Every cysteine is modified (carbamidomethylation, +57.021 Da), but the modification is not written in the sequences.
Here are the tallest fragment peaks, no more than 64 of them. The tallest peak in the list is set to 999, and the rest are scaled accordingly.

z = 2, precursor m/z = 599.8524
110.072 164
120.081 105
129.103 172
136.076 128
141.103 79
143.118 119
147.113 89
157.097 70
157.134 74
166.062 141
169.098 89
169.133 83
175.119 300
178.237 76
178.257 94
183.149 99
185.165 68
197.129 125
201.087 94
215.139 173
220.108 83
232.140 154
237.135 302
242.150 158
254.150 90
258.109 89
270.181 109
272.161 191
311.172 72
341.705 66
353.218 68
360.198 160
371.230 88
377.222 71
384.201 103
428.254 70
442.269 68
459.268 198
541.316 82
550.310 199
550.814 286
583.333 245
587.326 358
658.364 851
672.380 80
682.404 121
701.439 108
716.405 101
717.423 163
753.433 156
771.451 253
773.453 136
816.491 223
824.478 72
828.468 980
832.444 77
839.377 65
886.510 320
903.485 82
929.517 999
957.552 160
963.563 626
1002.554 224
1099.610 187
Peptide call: VGITGLAQVQGR
Probability correct: 99%
Molecular formula: C51H91N17O16
Calculated mass: 1197.6830 Da
Explained intensity: 52%
Precursor neutral mass: 1197.690 Da
Order taken from the database: none
Marked peaks:
y9 929.517
y8 828.468
y6 658.364
y5 587.326
y1 175.119
y7 771.451
y11²⁺ 550.310
y4 459.268
GIT internal 272.161
y11 1099.610
IT internal 215.139
a2 129.103
y3 360.198
GLA internal 242.150
y2 232.140
IT-H2O internal 197.129
b3 270.181
GIT-H2O internal 254.150
b4 371.230
y11-H2O²⁺ 541.316
b2 157.097
b5 428.254
b4-H2O 353.218
Probably co-isolated: VHFVLNTLTR/2 at m/z 600.35, with b2 237.135, b3 384.201, y6 717.423, y7 816.491, y8 963.563

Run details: Derived from Moorella thermoacetica ATCC 39073. Sample details: strain: ATCC 39073. Protease used: trypsin. Acquired on Orbitrap Fusion Lumos with HCD.